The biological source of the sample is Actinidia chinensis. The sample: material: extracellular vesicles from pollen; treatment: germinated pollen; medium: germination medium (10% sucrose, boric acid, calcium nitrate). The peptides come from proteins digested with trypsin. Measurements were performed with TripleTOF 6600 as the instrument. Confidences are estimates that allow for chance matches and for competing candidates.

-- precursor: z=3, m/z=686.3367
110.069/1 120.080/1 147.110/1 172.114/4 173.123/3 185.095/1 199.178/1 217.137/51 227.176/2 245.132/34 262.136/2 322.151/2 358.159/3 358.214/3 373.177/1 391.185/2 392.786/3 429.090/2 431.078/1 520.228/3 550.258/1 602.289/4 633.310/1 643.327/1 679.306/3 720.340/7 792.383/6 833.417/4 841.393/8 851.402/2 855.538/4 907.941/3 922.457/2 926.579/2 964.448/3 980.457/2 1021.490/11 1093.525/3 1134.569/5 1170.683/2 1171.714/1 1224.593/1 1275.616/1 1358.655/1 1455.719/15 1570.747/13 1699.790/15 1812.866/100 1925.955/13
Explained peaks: imm H at 110.069; y_1 at 147.110; a_2 at 217.137; LL internal at 227.176; b_2 at 245.132; y_2 at 262.136; PSH internal at 322.151; LED internal at 358.159; b_3 at 358.214; y_3-H2O at 373.177; y_3 at 391.185; y_4 at 520.228; b_5 at 602.289; y_5 at 633.310; y_6 at 720.340; y_7 at 833.417; y_15-H2O^2 at 841.393; y_8 at 964.448; y_9 at 1021.490; b_10 at 1093.525; y_10 at 1134.569; b_11 at 1224.593; y_12 at 1358.655; y_13 at 1455.719; y_14 at 1570.747; y_15 at 1699.790; y_16 at 1812.866; y_17 at 1925.955
Proposed sequence: MLLEDPSHLGMISLEEDK - 99%
Modified residues: none; Monoisotopic mass: 2055.9857 Da; Mass error: +1.3 ppm; Bond coverage: 16 of 17; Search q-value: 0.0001; Order not fixed by the main ion series: S7-H8